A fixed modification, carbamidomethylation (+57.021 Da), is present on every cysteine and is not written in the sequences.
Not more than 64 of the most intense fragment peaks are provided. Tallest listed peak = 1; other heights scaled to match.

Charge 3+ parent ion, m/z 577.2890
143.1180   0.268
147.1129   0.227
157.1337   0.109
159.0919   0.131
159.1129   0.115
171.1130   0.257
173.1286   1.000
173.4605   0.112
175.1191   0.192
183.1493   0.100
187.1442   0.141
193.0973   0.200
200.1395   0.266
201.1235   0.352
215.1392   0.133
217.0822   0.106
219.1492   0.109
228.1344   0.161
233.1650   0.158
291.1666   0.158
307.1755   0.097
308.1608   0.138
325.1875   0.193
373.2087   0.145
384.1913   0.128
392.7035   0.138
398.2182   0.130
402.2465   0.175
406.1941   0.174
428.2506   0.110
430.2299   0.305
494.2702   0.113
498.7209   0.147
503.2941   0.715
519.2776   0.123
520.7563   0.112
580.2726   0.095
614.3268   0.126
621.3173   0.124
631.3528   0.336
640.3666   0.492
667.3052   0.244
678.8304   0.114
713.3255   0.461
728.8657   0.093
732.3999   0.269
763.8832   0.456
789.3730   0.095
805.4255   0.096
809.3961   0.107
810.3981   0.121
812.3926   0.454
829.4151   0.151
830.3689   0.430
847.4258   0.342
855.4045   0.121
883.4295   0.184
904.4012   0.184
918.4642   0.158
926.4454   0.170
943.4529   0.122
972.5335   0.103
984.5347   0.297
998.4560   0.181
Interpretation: FLHEGEVADTQTNLR
Conf.: 99%
Modifications: none; Formula: C74H116N22O26; Theoretical neutral mass: 1728.8431 Da; Explained intensity: 31%; Bond coverage: 9 of 14; Residues whose order the peaks leave open: F1-H3, E4-E6, N13-L14
Ions assigned:
  175.1191 y(1)
  402.2465 y(3)
  503.2941 y(4)
  631.3528 y(5)
  732.3999 y(6)
  847.4258 y(7)
  918.4642 y(8)
  398.2182 b(3)
  713.3255 b(6)
  812.3926 b(7)
  883.4295 b(8)
  998.4560 b(9)
  614.3268 y(5)-NH3
  307.1755 y(5)-H2O^2
  829.4151 y(7)-H2O
  233.1650 a(2)

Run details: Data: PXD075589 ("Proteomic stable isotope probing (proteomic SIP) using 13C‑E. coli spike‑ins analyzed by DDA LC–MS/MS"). Recorded for this sample: organism: mouse gut microbiome with Escherichia coli spike-in; material: feces peptides spiked with E. coli peptides; treatment: 13C-labeled E. coli peptide spike-in; dose: 2 atom% 13C. Digest: trypsin. Recorded with HCD fragmentation (instrument: Orbitrap Fusion).